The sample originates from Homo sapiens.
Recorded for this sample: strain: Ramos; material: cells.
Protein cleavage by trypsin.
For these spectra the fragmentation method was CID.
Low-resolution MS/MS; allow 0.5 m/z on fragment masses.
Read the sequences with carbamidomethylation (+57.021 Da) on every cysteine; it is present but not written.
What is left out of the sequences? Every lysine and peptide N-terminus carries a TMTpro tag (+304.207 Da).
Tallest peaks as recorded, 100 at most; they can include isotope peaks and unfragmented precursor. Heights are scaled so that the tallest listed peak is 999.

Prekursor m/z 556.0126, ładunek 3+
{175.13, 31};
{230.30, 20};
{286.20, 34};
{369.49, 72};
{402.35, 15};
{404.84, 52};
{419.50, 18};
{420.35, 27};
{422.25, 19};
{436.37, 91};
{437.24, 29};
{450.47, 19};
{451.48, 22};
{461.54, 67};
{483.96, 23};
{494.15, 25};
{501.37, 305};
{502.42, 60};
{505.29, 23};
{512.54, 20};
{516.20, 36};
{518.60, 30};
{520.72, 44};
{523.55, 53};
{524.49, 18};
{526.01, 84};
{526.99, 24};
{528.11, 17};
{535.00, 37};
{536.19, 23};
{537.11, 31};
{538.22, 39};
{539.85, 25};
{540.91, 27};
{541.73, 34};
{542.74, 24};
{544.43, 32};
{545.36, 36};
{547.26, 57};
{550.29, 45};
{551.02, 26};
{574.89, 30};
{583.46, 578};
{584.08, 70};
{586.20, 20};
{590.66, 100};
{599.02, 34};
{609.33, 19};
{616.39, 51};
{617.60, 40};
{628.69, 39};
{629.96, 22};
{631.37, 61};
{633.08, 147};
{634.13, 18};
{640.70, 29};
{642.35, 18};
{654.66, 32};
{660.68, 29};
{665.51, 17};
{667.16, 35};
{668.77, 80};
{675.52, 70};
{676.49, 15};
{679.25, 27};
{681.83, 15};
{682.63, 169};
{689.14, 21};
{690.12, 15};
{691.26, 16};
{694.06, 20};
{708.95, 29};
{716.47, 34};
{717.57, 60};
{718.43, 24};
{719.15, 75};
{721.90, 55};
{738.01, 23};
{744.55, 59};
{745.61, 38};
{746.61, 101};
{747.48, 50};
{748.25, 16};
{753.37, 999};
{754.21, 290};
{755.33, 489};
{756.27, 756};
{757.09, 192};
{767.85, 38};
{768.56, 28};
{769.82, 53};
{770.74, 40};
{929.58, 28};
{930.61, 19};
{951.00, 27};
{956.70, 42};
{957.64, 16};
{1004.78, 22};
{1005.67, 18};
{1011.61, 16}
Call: KALEDVVQR
Confidence: 0.99
Modified residues: only the fixed ones | Molecular formula: C61[13C]14H130N16[15N]4O21 | Theoretical neutral mass: 1665.0070 Da | Precursor mass error: +5.3 ppm | Intensity explained: 22% | Bonds covered: 6 of 8 | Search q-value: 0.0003 | Protein match: Zinc finger protein 638 (ZNF638, Q14966) | Location: 576-584 | Precursor neutral mass: 1665.016 Da
Labelled peaks: y1 at 175.13, y4 at 501.37, y5 at 616.39, y8 at 929.58, b4(2+) at 526.01, b5(2+) at 583.46, b6(2+) at 633.08, b7(2+) at 682.63, b8(2+) at 746.61, y4+i at 502.42, y8+i at 930.61